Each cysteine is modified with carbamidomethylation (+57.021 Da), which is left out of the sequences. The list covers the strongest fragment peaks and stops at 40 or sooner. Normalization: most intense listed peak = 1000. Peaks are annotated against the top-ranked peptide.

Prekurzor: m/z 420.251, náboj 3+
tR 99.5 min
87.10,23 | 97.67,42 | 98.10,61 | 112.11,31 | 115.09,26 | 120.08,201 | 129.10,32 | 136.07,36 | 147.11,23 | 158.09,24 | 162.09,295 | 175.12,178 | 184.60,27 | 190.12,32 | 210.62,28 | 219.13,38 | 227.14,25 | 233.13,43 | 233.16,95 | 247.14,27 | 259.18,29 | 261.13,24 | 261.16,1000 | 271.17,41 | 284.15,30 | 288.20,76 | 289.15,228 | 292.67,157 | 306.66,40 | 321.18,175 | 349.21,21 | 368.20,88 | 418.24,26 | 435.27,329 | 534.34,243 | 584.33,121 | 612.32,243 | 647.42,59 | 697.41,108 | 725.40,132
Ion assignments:
| m/z | ion |
|---|---|
| 175.12 | y1 |
| 288.20 | y2 |
| 435.27 | y3 |
| 534.34 | y4 |
| 647.42 | y5 |
| 368.20 | b3 |
| 184.60 | b3^2 |
| 233.13 | b4^2 |
| 612.32 | b5 |
| 306.66 | b5^2 |
| 725.40 | b6 |
| 158.09 | y1-NH3 |
| 271.17 | y2-NH3 |
| 418.24 | y3-NH3 |
| 584.33 | a5 |
| 697.41 | a6 |
| 120.08 | imm. F |
Sequences that fit: {"(+26)-ANRPFLVFIR": "85%"}
Bonds covered: 7 of 9; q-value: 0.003; Observed mass: 1257.731 Da

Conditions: The sample analysed here came from Homo sapiens. Sample details: material: dental calculus (archaeological). The protease used was trypsin. Spectra were acquired by HCD fragmentation; the instrument was Q Exactive Plus.